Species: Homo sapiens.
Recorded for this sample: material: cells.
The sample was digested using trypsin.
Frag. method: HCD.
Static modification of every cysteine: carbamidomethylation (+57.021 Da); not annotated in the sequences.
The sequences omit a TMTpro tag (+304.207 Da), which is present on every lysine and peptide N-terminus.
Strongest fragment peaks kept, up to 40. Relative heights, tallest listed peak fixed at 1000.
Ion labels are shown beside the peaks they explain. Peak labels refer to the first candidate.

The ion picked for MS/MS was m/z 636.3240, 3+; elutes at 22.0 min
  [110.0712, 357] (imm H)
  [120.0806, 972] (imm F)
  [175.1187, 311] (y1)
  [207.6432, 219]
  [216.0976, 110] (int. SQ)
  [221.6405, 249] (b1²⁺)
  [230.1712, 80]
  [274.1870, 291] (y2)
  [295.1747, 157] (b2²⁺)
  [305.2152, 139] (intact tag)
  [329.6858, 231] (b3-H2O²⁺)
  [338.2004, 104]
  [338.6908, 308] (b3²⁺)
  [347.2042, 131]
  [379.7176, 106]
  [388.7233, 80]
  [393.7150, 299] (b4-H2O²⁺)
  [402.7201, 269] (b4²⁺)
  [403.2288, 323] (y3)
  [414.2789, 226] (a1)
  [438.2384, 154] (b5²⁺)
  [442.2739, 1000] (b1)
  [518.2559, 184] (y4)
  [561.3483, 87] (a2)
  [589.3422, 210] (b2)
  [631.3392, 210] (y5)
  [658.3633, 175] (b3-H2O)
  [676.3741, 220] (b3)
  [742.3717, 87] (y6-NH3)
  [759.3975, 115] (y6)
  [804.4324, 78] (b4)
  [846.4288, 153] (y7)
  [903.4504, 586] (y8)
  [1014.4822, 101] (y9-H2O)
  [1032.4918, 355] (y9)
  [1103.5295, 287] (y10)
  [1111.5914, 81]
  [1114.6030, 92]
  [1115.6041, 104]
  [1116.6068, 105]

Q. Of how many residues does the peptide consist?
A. Number of residues: 14.

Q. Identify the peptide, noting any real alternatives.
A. HFSQAEGSQLDEVR
Estimated probability: 99%

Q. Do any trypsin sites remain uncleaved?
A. Missed cleavages: none.

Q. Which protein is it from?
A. E3 ubiquitin-protein transferase MAEA (MAEA, Q7L5Y9), residues 224 to 237.

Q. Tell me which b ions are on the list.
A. b1, b2, b3, b4 and b5.

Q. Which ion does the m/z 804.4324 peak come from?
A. Peak at m/z 804.4324, assigned b4: the first 4 residues (HFSQ), charge 1+.